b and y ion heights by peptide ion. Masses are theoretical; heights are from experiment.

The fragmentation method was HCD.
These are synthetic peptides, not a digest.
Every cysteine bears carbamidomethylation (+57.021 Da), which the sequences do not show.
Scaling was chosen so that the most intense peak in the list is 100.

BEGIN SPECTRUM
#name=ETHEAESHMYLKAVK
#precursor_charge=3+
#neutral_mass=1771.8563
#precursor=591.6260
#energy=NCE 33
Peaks
147.113 (100) <y1>; 231.098 (9) <b2>; 246.181 (39) <y2>
317.218 (30) <y3>; 368.156 (30) <b3>; 426.754 (15) <y7(2+)>
445.313 (24) <y4>; 461.188 (42) <b8(2+)>; 495.284 (29) <y8(2+)>
497.199 (19) <b4>; 526.709 (13) <b9(2+)>; 538.800 (33) <y9(2+)>
558.397 (31) <y5>; 568.236 (14) <b5>; 608.240 (14) <b10(2+)>
638.840 (45) <y11(2+)>; 664.782 (9) <b11(2+)>; 697.279 (24) <b6>
703.361 (54) <y12(2+)>; 721.461 (82) <y6>; 728.830 (15) <b12(2+)>
764.348 (21) <b13(2+)>; 771.890 (42) <y13(2+)>; 784.311 (33) <b7>
813.883 (7) <b14(2+)>; 852.501 (84) <y7>; 921.370 (11) <b8>
989.560 (7) <y8>
END SPECTRUM

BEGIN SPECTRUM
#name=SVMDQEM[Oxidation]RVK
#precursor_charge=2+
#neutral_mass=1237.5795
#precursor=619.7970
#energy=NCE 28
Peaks
147.113 (87) <y1>; 187.108 (60) <b2>; 246.181 (6) <y2>
318.148 (8) <b3>; 402.282 (8) <y3>; 403.713 (14) <y6(2+)>
433.175 (14) <b4>; 461.227 (15) <y7(2+)>; 497.210 (8) <b8(2+)>
526.747 (100) <y8(2+)>; 549.318 (11) <y4>; 576.281 (46) <y9(2+)>
678.360 (20) <y5>; 806.419 (30) <y6>; 921.446 (42) <y7>
993.413 (5) <b8>; 1052.486 (53) <y8>; 1092.481 (23) <b9>
END SPECTRUM

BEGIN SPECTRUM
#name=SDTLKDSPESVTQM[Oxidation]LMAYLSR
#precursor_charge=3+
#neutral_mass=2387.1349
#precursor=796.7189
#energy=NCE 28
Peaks
175.119 (53) <y1>; 262.151 (62) <y2>; 375.235 (50) <y3>
417.198 (8) <b4>; 500.751 (9) <y8(2+)>; 530.743 (34) <b10(2+)>
538.298 (64) <y4>; 564.781 (12) <y9(2+)>; 609.336 (87) <y5>
615.305 (38) <y10(2+)>; 630.801 (54) <b12(2+)>; 664.839 (13) <y11(2+)>
694.831 (27) <b13(2+)>; 740.376 (65) <y6>; 747.352 (42) <b7>
853.460 (39) <y7>; 973.447 (43) <b9>; 1000.495 (100) <y8>
1060.479 (57) <b10>; 1128.554 (50) <y9>; 1159.548 (50) <b11>
1229.602 (48) <y10>
END SPECTRUM

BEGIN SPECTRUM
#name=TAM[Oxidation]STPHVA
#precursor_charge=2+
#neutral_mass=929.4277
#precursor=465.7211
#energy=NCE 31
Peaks
173.092 (58) <b2>; 189.123 (15) <y2>; 320.127 (12) <b3>
326.182 (29) <y3>; 371.663 (18) <b7(2+)>; 379.679 (12) <y7(2+)>
423.235 (100) <y4>; 524.283 (11) <y5>; 611.315 (43) <y6>
742.319 (13) <b7>; 758.350 (44) <y7>; 829.387 (8) <y8>
END SPECTRUM

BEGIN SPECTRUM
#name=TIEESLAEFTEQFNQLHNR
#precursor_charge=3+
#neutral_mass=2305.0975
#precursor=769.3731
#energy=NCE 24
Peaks
175.119 (3) <y1>; 215.139 (31) <b2>; 289.162 (4) <y2>
344.182 (9) <b3>; 426.221 (7) <y3>; 473.224 (5) <b4>
539.305 (4) <y4>; 560.256 (2) <b5>; 643.815 (4) <y10(2+)>
717.350 (5) <y11(2+)>; 781.871 (13) <y12(2+)>; 817.390 (34) <y13(2+)>
873.932 (16) <y14(2+)>; 917.448 (25) <y15(2+)>; 928.475 (2) <y7>
981.969 (23) <y16(2+)>; 1046.490 (100) <y17(2+)>; 1056.533 (3) <y8>
END SPECTRUM

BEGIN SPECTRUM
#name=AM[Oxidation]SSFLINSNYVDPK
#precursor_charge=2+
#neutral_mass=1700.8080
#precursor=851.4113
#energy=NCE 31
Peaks
147.113 (6) <y1>; 219.080 (40) <b2>; 244.166 (100) <y2>
306.112 (14) <b3>; 359.193 (16) <y3>; 393.144 (3) <b4>
458.261 (7) <y4>; 525.267 (2) <y9(2+)>; 540.212 (5) <b5>
621.324 (6) <y5>; 653.296 (8) <b6>; 735.367 (6) <y6>
766.380 (3) <b7>; 822.399 (12) <y7>; 880.423 (1) <b8>
936.442 (39) <y8>; 1049.526 (35) <y9>; 1162.610 (22) <y10>
1309.679 (12) <y11>; 1396.711 (6) <y12>; 1483.743 (11) <y13>
END SPECTRUM

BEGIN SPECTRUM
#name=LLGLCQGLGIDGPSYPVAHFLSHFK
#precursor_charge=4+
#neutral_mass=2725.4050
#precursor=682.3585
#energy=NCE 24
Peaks
227.175 (8) <b2>; 284.197 (4) <b3>; 397.281 (3) <b4>
510.602 (41) <y13(3+)>; 518.272 (3) <y4>; 529.609 (10) <y14(3+)>
557.312 (5) <b5>; 591.825 (23) <y10(2+)>; 673.356 (10) <y11(2+)>
685.370 (4) <b6>; 716.872 (16) <y12(2+)>; 742.392 (17) <b7>
765.399 (57) <y13(2+)>; 777.384 (3) <y21(3+)>; 793.909 (52) <y14(2+)>
851.423 (100) <y15(2+)>; 855.476 (12) <b8>; 907.965 (4) <y16(2+)>
912.497 (39) <b9>; 915.484 (4) <y7>; 936.476 (24) <y17(2+)>
1025.581 (6) <b10>; 1140.608 (6) <b11>; 1182.642 (13) <y10>
1197.630 (4) <b12>
END SPECTRUM

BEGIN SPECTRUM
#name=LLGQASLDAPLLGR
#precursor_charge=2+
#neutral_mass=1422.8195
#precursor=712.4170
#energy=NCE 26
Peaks
175.119 (3) <y1>; 227.175 (45) <b2>; 232.140 (29) <y2>
284.197 (8) <b3>; 345.224 (8) <y3>; 371.216 (1) <y7(2+)>
412.255 (24) <b4>; 427.758 (1) <y8(2+)>; 458.309 (2) <y4>
471.274 (1) <y9(2+)>; 483.293 (26) <b5>; 506.793 (2) <y10(2+)>
555.361 (58) <y5>; 570.325 (11) <b6>; 570.822 (9) <y11(2+)>
599.333 (27) <y12(2+)>; 626.398 (48) <y6>; 655.875 (16) <y13(2+)>
683.409 (9) <b7>; 741.425 (83) <y7>; 798.436 (9) <b8>
854.509 (43) <y8>; 869.473 (8) <b9>; 941.541 (100) <y9>
966.525 (2) <b10>; 1012.579 (80) <y10>; 1079.609 (2) <b11>
1140.637 (5) <y11>; 1192.694 (4) <b12>; 1197.659 (50) <y12>
1249.715 (1) <b13>; 1310.743 (1) <y13>
END SPECTRUM

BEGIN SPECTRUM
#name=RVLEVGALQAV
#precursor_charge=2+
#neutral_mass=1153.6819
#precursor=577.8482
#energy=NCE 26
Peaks
118.086 (9) <y1>; 189.123 (30) <y2>; 317.182 (8) <y3>
327.700 (3) <b6(2+)>; 363.219 (22) <b7(2+)>; 369.261 (3) <b3>
419.761 (39) <b8(2+)>; 430.266 (3) <y4>; 483.790 (20) <b9(2+)>
498.303 (8) <b4>; 519.309 (33) <b10(2+)>; 597.372 (15) <b5>
654.393 (11) <b6>; 657.393 (2) <y7>; 725.430 (100) <b7>
838.515 (61) <b8>; 966.573 (56) <b9>; 1037.610 (12) <b10>
END SPECTRUM

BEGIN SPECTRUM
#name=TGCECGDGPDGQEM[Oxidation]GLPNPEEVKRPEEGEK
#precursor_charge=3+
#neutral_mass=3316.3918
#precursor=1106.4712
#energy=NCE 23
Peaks
147.113 (3) <y1>; 319.107 (4) <b3>; 333.177 (6) <y3>
448.150 (8) <b4>; 462.219 (5) <y4>; 486.759 (3) <y8(2+)>
536.293 (8) <y9(2+)>; 600.815 (7) <y10(2+)>; 608.180 (7) <b5>
665.202 (3) <b6>; 688.315 (11) <y6>; 713.862 (40) <y12(2+)>
770.884 (6) <y13(2+)>; 780.229 (42) <b7>; 819.410 (100) <y14(2+)>
837.250 (3) <b8>; 844.416 (6) <y7>; 875.952 (4) <y15(2+)>
904.463 (14) <y16(2+)>; 977.981 (8) <y17(2+)>; 1042.502 (7) <y18(2+)>
1049.330 (25) <b10>; 1135.042 (48) <y20(2+)>; 1234.410 (4) <b12>
1241.082 (6) <y22(2+)>; 1269.593 (56) <y23(2+)>; 1315.549 (5) <b24(2+)>
1327.106 (5) <y24(2+)>; 1355.617 (11) <y25(2+)>; 1363.453 (3) <b13>
1428.597 (3) <b26(2+)>; 1493.118 (4) <b27(2+)>; 1500.153 (5) <y27(2+)>
1637.813 (3) <y14>; 1680.594 (10) <b16>
END SPECTRUM

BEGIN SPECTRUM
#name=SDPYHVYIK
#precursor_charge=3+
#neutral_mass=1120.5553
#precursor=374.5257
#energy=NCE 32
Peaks
147.113 (100) <y1>; 203.066 (68) <b2>; 260.197 (35) <y2>
330.197 (31) <y5(2+)>; 411.729 (16) <y6(2+)>; 423.260 (62) <y3>
460.255 (34) <y7(2+)>; 522.329 (40) <y4>; 659.388 (59) <y5>
822.451 (28) <y6>
END SPECTRUM

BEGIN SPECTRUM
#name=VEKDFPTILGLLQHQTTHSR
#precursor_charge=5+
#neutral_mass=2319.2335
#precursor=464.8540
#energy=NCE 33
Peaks
175.119 (9) <y1>; 200.109 (7) <y3(2+)>; 229.118 (8) <b2>
262.151 (15) <y2>; 289.479 (2) <y7(3+)>; 357.213 (4) <b3>
358.684 (4) <b6(2+)>; 369.860 (6) <y9(3+)>; 399.210 (16) <y3>
407.555 (8) <y10(3+)>; 409.208 (3) <b7(2+)>; 426.562 (12) <y11(3+)>
433.715 (43) <y7(2+)>; 464.257 (8) <y12(3+)>; 472.240 (9) <b4>
497.744 (11) <y8(2+)>; 500.258 (14) <y4>; 554.286 (48) <y9(2+)>
601.305 (31) <y5>; 610.828 (18) <y10(2+)>; 619.309 (17) <b5>
639.339 (100) <y11(2+)>; 695.881 (50) <y12(2+)>; 729.364 (35) <y6>
817.409 (9) <b7>; 866.423 (31) <y7>; 930.493 (3) <b8>
994.481 (12) <y8>
END SPECTRUM

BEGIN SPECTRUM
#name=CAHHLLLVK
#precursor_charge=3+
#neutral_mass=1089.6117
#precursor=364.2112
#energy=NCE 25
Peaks
147.113 (100) <y1>; 246.181 (19) <y2>; 253.600 (4) <b4(2+)>
310.142 (14) <b5(2+)>; 359.265 (20) <y3>; 361.750 (15) <y6(2+)>
366.684 (23) <b6(2+)>; 369.134 (10) <b3>; 423.226 (17) <b7(2+)>
430.279 (20) <y7(2+)>; 465.798 (6) <y8(2+)>; 472.349 (21) <y4>
472.760 (5) <b8(2+)>; 506.193 (20) <b4>; 585.433 (12) <y5>
619.277 (12) <b5>; 732.361 (18) <b6>; 845.445 (12) <b7>
END SPECTRUM

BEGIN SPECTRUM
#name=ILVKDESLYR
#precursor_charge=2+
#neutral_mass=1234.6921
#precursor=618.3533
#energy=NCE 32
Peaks
175.119 (14) <y1>; 227.175 (100) <b2>; 326.244 (6) <b3>
338.182 (5) <y2>; 451.266 (3) <y3>; 454.339 (1) <b4>
455.735 (63) <y7(2+)>; 505.269 (58) <y8(2+)>; 538.298 (19) <y4>
561.811 (40) <y9(2+)>; 569.366 (4) <b5>; 667.341 (35) <y5>
698.408 (2) <b6>; 782.368 (100) <y6>; 785.440 (1) <b7>
898.524 (1) <b8>; 910.463 (90) <y7>; 1009.531 (75) <y8>
1061.588 (1) <b9>; 1122.615 (8) <y9>
END SPECTRUM